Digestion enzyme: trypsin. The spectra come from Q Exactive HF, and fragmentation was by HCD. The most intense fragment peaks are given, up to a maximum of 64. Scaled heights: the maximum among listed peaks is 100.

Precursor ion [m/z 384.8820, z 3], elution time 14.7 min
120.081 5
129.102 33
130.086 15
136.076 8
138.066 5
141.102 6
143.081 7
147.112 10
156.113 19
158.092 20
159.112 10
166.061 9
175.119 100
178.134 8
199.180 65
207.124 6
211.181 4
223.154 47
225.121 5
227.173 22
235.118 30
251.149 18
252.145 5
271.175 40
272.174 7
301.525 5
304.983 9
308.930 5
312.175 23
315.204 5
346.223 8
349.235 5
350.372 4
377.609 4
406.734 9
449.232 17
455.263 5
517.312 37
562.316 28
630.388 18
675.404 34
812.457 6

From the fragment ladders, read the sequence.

The 3+ precursor ion, m/z 384.8820, has neutral mass 1151.624 Da.

The y series is read from the C-terminus and starts from water plus a proton (19.018):
y1 175.119: +156.101 = R
y2 312.175: +137.056 = H
y3 449.232: +137.057 = H
y4 562.316: +113.084 = L/I
y5 675.404: +113.088 = L/I
y6 812.457: +137.053 = H
Final y -> MH+: 340.17 = an unresolved gap

So far the sequence reads [340.17 Da]HLLHHR, with masses in place of the unread parts. Any L could be I.

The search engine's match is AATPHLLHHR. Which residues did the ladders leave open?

- AATP: calculated 340.175, observed 340.17
Its calculated mass is 1151.631 Da, and the precursor gives 1151.624.

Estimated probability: 99%
Peak labels:
143.08,b2
158.09,y1-NH3
175.12,y1
225.12,y3 2+
312.18,y2
406.73,y6 2+
449.23,y3
455.26,y7 2+
562.32,y4
675.40,y5
812.46,y6